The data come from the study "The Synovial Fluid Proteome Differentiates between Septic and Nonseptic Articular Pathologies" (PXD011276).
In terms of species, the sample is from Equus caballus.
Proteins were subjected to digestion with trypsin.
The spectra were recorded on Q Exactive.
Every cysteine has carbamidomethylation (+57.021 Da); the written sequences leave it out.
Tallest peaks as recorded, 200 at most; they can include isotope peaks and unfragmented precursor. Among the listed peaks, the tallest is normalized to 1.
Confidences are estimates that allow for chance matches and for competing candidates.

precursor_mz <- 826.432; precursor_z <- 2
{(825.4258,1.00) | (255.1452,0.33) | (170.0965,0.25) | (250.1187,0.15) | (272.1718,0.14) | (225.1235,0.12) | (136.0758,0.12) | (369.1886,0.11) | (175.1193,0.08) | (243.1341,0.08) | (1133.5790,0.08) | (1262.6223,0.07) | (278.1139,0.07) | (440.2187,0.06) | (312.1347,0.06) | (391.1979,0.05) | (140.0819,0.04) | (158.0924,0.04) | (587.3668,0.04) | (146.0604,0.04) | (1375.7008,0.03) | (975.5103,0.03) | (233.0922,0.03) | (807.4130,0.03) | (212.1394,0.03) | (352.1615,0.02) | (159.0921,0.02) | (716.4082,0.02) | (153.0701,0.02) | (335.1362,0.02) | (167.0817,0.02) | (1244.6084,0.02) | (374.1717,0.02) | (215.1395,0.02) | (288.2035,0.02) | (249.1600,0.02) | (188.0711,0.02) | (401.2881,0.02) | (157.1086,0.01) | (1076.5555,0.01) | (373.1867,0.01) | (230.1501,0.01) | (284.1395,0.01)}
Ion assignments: y1+ +R (175.1193); y2+ +L (288.2035); y3+ +L (401.2881); y4+ +W (587.3668); y5+ +E (716.4082); y7+ +CV (975.5103); y8+ +T (1076.5555); y9+ +G (1133.5790); b2+ +NY (278.1139); b3+ +L (391.1979); y1-H2O+ (157.1086); y1-NH3+ (158.0924); b3-H2O+ (373.1867); b3-NH3+ (374.1717); a2+ (250.1187); immonium Y (136.0758); immonium W (159.0921)
Hits:
1) NYLKGTCVEWLLR (0.99)
Modified residues: only the fixed ones
Calculated mass: 1650.8552 Da
Explained intensity: 23%
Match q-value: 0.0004
Source protein: MHC class I antigen (Eqca-N, D9MNN4)
Organism: Equus caballus
Order not shown by the fragments: N1-Y2, C7-V8